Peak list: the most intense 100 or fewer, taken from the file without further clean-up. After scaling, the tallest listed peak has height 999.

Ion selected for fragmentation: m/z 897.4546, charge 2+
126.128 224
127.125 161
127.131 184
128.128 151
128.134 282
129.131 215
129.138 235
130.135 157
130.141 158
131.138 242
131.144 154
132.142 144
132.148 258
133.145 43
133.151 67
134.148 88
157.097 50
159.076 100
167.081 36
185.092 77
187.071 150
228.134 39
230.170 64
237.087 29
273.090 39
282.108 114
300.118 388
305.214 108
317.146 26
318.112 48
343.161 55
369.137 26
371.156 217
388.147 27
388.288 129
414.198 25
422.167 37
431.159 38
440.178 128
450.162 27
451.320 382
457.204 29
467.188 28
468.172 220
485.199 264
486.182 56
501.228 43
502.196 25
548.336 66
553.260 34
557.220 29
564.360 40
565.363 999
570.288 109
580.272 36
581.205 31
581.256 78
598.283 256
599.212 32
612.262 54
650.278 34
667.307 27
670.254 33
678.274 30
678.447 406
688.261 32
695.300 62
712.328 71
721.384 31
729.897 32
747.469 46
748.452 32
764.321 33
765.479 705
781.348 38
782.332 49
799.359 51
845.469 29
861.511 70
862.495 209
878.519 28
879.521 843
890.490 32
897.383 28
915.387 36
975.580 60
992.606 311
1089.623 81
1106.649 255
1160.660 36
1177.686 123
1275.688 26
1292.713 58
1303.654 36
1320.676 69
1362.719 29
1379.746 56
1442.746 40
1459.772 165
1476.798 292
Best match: DAMPSDANLNSINK[+304.2071] (high, 99%)
PTMs: a TMTpro tag on K14
Elemental formula: C68[13C]7H125N19[15N]2O27S
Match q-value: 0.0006
Protein match: Protein phosphatase 3 catalytic subunit alpha (Ppp3ca, P63329)
Position in protein: 488-501
Taxon: Rattus norvegicus
Labelled peaks: 126.128 is reporter, 127.125 is reporter, 127.131 is reporter, 128.128 is reporter, 128.134 is reporter, 129.131 is reporter, 129.138 is reporter, 130.135 is reporter, 130.141 is reporter, 131.138 is reporter, 131.144 is reporter, 132.142 is reporter, 132.148 is reporter, 133.145 is reporter, 133.151 is reporter, 134.148 is reporter, 157.097 is internal PS-CO, 159.076 is a2, 167.081 is internal PS-H2O, 185.092 is internal PS, 187.071 is b2, 228.134 is internal NL, 282.108 is internal PSD-H2O, 300.118 is internal PSD, 305.214 is cleaved tag, 318.112 is b3, 371.156 is internal PSDA, 388.147 is internal SDAN, 414.198 is internal DANL, 431.159 is internal MPSD, 451.320 is y1, 485.199 is internal PSDAN, 502.196 is b5, 548.336 is y2-NH3, 565.363 is y2, 598.283 is internal PSDANL, 599.212 is b6-H2O, 670.254 is b7-H2O, 678.447 is y3, 688.261 is b7, 729.897 is y11-H2O(2+), 747.469 is y4-H2O, 748.452 is y4-NH3, 765.479 is y4, 861.511 is y5-H2O, 862.495 is y5-NH3, 879.521 is y5, 915.387 is b9, 975.580 is y6-NH3, 992.606 is y6, 1089.623 is y7-NH3, 1106.649 is y7, 1160.660 is y8-NH3, 1177.686 is y8, 1275.688 is y9-NH3, 1292.713 is y9, 1362.719 is y10-NH3, 1379.746 is y10, 1459.772 is y11-NH3, 1476.798 is y11

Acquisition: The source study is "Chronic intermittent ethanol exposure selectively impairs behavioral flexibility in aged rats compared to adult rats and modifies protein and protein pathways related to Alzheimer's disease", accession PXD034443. Species of origin: Rattus norvegicus. Recorded for this sample: material: hippocampus; time: young adult (8 weeks old at start); tmt mix: ethanol gavage and water gavage rats; fraction: 12. The proteins were cleaved with trypsin. Tandem mass spectra were obtained on Q Exactive HF.